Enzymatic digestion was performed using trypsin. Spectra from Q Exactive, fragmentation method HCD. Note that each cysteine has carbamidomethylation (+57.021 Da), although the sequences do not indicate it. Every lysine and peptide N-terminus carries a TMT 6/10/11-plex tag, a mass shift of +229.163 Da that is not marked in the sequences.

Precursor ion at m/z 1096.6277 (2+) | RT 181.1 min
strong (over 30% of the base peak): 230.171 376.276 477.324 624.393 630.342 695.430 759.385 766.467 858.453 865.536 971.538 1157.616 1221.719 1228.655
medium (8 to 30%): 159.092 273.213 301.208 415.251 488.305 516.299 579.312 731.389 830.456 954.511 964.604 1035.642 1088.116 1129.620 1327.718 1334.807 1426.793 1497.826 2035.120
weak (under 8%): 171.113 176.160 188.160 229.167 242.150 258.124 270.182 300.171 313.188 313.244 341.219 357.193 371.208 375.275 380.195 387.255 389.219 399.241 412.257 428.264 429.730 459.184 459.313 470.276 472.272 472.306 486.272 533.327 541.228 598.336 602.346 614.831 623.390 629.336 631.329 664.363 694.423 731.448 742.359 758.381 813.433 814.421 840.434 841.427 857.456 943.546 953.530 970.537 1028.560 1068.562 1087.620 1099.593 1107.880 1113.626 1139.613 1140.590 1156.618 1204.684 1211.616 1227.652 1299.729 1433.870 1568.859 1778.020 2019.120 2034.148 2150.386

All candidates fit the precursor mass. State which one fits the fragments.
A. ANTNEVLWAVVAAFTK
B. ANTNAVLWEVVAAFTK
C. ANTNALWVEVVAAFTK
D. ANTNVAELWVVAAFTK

Answer A: ANTNEVLWAVVAAFTK.

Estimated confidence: 99%
Interpreted peaks: {"y1": 376.276, "y2": 477.324, "y3": 624.393, "y4": 695.430, "y5": 766.467, "y6": 865.536, "y7": 964.604, "y8": 1035.642, "y9": 1221.719, "y10": 1334.807, "y11": 1433.870, "y14": 1778.020, "b1": 301.208, "b2": 415.251, "b3": 516.299, "b4": 630.342, "b5": 759.385, "b6": 858.453, "b7": 971.538, "b8": 1157.616, "b9": 1228.655, "b10": 1327.718, "b11": 1426.793, "b12": 1497.826, "b13": 1568.859, "y2-H2O": 459.313, "y9-NH3": 1204.684, "b5-NH3": 742.359, "b6-NH3": 841.427, "b7-H2O": 953.530, "b7-NH3": 954.511, "b8-H2O": 1139.613, "b8-NH3": 1140.590, "a1": 273.213, "a2": 387.255, "a3": 488.305, "a4": 602.346, "a5": 731.389, "a6": 830.456, "a7": 943.546, "a8": 1129.620, "a10": 1299.729, "parent-H2O^2+": 1087.620, "parent-NH3^2+": 1088.116, "internal-AV": 171.113, "internal-VAA": 242.150, "internal-WA": 258.124, "internal-AVV": 270.182, "internal-LW": 300.171, "internal-AVVA": 341.219, "internal-WAV": 357.193, "internal-LWA": 371.208, "internal-VAAF": 389.219, "internal-VLW": 399.241, "internal-NTNE": 459.184, "internal-VLWA": 470.276, "W immonium": 159.092, "intact tag": 230.171}